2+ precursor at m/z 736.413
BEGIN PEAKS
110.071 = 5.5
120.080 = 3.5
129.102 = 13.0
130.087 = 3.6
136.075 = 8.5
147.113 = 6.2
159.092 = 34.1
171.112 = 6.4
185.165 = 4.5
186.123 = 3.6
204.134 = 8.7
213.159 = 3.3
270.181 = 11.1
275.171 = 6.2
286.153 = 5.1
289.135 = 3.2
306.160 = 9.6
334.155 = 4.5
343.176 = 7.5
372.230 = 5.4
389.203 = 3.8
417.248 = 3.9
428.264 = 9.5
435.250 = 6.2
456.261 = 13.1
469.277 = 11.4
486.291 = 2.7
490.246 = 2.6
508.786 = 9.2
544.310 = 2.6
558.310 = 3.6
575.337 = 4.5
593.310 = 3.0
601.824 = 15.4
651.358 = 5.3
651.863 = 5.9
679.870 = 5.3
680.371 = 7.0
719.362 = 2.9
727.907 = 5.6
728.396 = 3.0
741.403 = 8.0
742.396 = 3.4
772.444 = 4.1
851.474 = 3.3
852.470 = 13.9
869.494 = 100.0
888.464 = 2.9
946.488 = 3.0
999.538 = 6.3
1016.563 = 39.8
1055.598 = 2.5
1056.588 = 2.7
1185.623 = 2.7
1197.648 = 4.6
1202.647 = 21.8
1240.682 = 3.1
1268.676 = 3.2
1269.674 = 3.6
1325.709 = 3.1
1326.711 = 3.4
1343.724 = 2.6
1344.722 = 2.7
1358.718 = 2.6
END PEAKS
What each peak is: y8 869.494 | y9 1016.563 | immonium W 159.092 | y10 1202.647 | y10 2+ 601.824 | y8-NH3 852.470 | b4 456.261 | y1-H2O 129.102 | b3 270.181 | int. WF-CO 306.160 | a4 428.264 | y9 2+ 508.786 | y2 204.134 | int. GVW 343.176 | y12 2+ iso1 680.371 | b2 171.112 | y9-NH3 999.538 | y1 147.113 | y8 2+ 435.250 | y3 275.171 | y11 2+ iso1 651.863 | y12 2+ 679.870 | y11 2+ 651.358 | int. VW 286.153 | b10 1197.648 | int. WF 334.155 | y7 772.444 | y1-NH3 130.087 | y2-H2O 186.123 | immonium F 120.080 | b12 iso1 1326.711 | b12 1325.709 | y10-NH3 2+ 593.310 | y10-NH3 1185.623 | int. GVWF 490.246
Sequence: LGVWFPNRINAGK
Certainty: near certain, 99%
PTMs: none
Chemical formula: C69H106N20O16
Intensity explained: 77%
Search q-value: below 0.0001
From protein: Peptidase M16 domain protein (Amuc_0576, B2UPD6)

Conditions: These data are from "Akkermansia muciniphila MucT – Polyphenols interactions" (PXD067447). The sample derives from Akkermansia muciniphila ATCC BAA-835. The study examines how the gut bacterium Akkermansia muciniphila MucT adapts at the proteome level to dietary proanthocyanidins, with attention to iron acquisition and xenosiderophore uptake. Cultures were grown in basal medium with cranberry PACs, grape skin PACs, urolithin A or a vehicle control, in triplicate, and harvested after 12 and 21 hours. Conditions of this sample: strain: MucT (ATCC BAA-835); material: cells; medium: basal medium; treatment: vehicle control; time: 21 h. The protease here was trypsin. Spectra were acquired by HCD fragmentation; the instrument was Orbitrap Exploris 480.